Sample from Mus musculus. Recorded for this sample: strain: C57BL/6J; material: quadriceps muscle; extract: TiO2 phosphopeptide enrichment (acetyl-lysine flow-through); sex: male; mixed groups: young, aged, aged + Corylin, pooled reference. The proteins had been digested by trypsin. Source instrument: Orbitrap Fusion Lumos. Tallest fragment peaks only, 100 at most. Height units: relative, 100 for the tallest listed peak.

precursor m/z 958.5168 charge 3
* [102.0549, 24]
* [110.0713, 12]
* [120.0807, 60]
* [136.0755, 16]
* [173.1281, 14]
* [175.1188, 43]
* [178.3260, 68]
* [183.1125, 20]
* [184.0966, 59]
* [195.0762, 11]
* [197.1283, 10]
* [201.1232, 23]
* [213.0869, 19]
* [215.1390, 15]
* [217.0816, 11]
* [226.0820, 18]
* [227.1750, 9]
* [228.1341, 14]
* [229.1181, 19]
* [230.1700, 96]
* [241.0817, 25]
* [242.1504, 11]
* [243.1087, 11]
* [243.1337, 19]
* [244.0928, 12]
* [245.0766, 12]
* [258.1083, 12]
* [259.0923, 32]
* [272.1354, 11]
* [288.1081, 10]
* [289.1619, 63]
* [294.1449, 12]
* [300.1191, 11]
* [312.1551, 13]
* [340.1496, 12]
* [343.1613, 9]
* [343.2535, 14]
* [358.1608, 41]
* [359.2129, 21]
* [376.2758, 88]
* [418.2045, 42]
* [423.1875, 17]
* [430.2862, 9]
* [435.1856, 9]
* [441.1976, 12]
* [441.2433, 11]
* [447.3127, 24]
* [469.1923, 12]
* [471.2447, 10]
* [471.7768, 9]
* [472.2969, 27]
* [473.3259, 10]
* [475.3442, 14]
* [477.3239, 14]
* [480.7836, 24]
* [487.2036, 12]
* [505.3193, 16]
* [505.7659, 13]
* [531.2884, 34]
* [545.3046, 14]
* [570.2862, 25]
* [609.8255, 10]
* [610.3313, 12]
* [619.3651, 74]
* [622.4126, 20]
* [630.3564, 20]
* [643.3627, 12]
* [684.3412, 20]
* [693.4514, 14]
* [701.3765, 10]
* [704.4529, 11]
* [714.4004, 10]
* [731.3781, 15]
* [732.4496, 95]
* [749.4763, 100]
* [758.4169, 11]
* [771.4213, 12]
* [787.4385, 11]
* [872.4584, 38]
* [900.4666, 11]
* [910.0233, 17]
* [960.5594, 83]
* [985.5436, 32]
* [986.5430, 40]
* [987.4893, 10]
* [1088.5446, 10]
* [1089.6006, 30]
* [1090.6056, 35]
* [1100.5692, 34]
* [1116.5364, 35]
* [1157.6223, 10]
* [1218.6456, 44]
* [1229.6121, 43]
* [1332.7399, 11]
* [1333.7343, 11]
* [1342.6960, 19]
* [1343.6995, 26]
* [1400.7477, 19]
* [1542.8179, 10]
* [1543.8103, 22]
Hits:
  (tmt)-ELFLK(succ)EEISLLEDLNQVIENR: very likely, 90%
PTMs: a TMT 6/10/11-plex tag on the N-terminus and succinylation on K5
Molecular formula: C125[13C]4H210N29[15N]O43
Calculated monoisotopic mass: 2872.5273 Da
Mass error: +0.5 ppm
Backbone bonds with an ion: 19 of 20
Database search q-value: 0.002
Source protein: Sarcalumenin (Srl, Q7TQ48)
Location: 304-324
Organism: Mus musculus
Peak assignments: 102.0549 is E immonium, 120.0807 is F immonium, 175.1188 is y1, 230.1700 is tag ion, 272.1354 is y2-NH3, 289.1619 is y2, 340.1496 is internal LED-H2O, 343.1613 is internal DLN, 358.1608 is internal LED, 359.2129 is b1, 418.2045 is y3, 469.1923 is internal K(succ)EE-H2O, 471.2447 is internal LK(succ)E, 471.7768 is b5-H2O 2+, 472.2969 is b2, 480.7836 is b5 2+, 487.2036 is internal K(succ)EE, 531.2884 is y4, 545.3046 is b6 2+, 609.8255 is b7 2+, 610.3313 is b7 2+ isotope, 619.3651 is b3, 630.3564 is y5, 701.3765 is b9-NH3 2+, 704.4529 is a4, 732.4496 is b4, 758.4169 is y6, 872.4584 is y7, 960.5594 is b5, 985.5436 is y8, 1089.6006 is b6, 1090.6056 is b6 isotope, 1100.5692 is y9, 1218.6456 is b7, 1229.6121 is y10, 1342.6960 is y11, 1343.6995 is y11 isotope, 1400.7477 is b9-H2O, 1542.8179 is y13